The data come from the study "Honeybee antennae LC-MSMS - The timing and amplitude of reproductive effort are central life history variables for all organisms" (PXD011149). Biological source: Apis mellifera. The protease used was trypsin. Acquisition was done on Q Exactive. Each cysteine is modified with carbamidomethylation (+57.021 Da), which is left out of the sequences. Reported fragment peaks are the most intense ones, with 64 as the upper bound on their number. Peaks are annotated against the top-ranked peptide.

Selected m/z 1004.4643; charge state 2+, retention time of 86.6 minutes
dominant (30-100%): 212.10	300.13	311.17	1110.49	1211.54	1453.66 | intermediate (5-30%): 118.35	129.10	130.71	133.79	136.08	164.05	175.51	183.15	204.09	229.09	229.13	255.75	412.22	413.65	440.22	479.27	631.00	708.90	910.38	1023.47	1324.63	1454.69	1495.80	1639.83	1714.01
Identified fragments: int PN 212.10 | y8 910.38 | y9 1023.47 | y10 1110.49 | y11 1211.54 | y12 1324.63 | y13 1453.66
Interpretation: DEPNVEITSLEEEFGSGR [90%]
Mods: none; Formula: C84H130N22O35; Bond coverage: 6 of 17; Observed mass: 2006.914 Da